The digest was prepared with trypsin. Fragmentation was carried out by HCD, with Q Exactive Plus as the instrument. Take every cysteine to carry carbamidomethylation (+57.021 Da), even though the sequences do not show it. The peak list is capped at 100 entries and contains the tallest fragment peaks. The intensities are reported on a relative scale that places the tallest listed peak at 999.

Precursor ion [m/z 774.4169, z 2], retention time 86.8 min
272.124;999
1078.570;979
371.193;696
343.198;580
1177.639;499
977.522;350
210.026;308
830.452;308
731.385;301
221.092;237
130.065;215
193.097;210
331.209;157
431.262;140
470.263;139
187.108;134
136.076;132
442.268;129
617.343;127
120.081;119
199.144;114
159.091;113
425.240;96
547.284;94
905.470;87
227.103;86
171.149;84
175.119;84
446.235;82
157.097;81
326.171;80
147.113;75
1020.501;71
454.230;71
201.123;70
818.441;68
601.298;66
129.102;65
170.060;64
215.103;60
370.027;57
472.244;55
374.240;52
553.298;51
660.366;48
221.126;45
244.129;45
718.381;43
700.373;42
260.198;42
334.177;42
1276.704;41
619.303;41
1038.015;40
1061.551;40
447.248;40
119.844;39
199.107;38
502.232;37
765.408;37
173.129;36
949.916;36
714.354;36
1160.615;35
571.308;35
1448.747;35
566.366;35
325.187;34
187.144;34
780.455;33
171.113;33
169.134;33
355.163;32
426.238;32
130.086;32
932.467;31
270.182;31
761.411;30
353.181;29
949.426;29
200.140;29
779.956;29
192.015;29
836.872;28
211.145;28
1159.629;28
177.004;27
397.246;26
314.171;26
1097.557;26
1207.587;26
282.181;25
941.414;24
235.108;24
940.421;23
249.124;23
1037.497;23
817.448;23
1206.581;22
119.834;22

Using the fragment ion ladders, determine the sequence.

Precursor m/z 774.4169 at 2+ works out to 1546.819 Da neutral mass.

From a start of water plus a proton (19.018), the y ions read from the C-terminal end:
y1 147.113: +128.095 = K
y2 260.198: +113.085 = L/I
y3 374.240: +114.042 = N
y4 431.262: +57.022 = G
y5 617.343: +186.081 = W
y6 731.385: +114.042 = N
y7 830.452: +99.067 = V
y8 977.522: +147.070 = F
y9 1078.570: +101.048 = T
y10 1177.639: +99.069 = V
y11 1276.704: +99.065 = V
y13 1448.747: +172.043 = tentatively D + G, order unknown
The gap from the last y ion to the whole peptide (MH+) is 99.08, which corresponds to V

b ladder, starting at 1.007 for a proton, read from the N-terminus:
b ion 157.097: +156.090 = tentatively R, or G + V, order unknown
b ion 272.124: +115.027 = D
b ion 371.193: +99.069 = V
b ion 470.263: +99.070 = V
b ion 571.308: +101.045 = T
b ion 718.381: +147.073 = F
b ion 817.448: +99.067 = V

Given the precursor mass, the b ion at 157.097 and the y ion at 1448.747 break bonds that are 57.01 apart: G

Peptide matched to the spectrum: VGDVVTFVNWGNLK, computed mass 1546.814 Da. The mass differences alone cannot distinguish L from I.

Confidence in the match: 99%
Assigned peaks: 272.124 is b3 | 1078.570 is y9 | 371.193 is b4 | 343.198 is a4 | 1177.639 is y10 | 977.522 is y8 | 830.452 is y7 | 731.385 is y6 | 431.262 is y4 | 470.263 is b5 | 187.108 is DV-CO internal | 442.268 is a5 | 617.343 is y5 | 120.081 is immonium F | 199.144 is VV internal | 159.091 is immonium W | 171.149 is VV-CO internal | 157.097 is b2 | 147.113 is y1 | 201.123 is VT internal | 129.102 is a2 | 215.103 is DV internal | 374.240 is y3 | 553.298 is b6-H2O | 244.129 is a3 | 718.381 is b7 | 700.373 is b7-H2O | 260.198 is y2 | 1276.704 is y11 | 1061.551 is y9-NH3 | 765.408 is precursor-H2O^2+ | 173.129 is VT-CO internal | 714.354 is y6-NH3 | 1160.615 is y10-NH3 | 571.308 is b6 | 1448.747 is y13 | 130.086 is y1-NH3 | 353.181 is b4-H2O | 1159.629 is y10-H2O | 314.171 is DVV internal | 249.124 is TF internal | 817.448 is b8